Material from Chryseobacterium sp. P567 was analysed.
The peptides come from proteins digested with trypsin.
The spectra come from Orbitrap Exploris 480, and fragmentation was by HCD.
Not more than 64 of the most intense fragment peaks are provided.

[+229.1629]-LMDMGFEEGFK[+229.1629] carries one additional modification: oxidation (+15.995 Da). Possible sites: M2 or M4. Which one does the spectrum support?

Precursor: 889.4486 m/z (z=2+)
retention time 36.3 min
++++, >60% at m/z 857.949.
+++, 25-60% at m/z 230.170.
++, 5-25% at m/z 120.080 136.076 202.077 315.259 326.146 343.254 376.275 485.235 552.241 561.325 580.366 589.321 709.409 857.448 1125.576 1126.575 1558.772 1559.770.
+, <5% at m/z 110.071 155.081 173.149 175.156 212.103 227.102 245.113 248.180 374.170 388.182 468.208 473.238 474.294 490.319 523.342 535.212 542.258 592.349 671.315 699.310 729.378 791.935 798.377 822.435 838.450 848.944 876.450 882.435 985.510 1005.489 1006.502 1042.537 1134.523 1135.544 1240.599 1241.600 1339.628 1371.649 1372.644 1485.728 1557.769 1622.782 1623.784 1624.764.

Modified at M4: [+229.1629]-LMDM[+15.9949]GFEEGFK[+229.1629]. The ions b2 at 474.294 and b3 at 589.321 fit M4 and not M2.

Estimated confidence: probable, 90%
Other possibilities: [+229.1629]-MLDM[+15.9949]GFEEGFK[+229.1629], outside chance, 5%
Peak annotations, assuming the first: intact tag at 230.17; b3 at 589.32; y1 at 376.28; parent-CH4SO++ at 857.45; b1 at 343.25; y3 at 580.37; y8-CH4SO isotope at 1126.58; a1 at 315.26; y8-CH4SO at 1125.58; y4 at 709.41; a3 at 561.33; Imm-F at 120.08; y7 at 1042.54; b2 at 474.29; y9-CH4SO isotope at 1241.60; y2 at 523.34; y6 at 985.51; b6-CH4SO at 876.45; b7-CH4SO at 1005.49; y9-CH4SO at 1240.60; y5 at 838.45; y10-CH4SO at 1371.65; b5-CH4SO at 729.38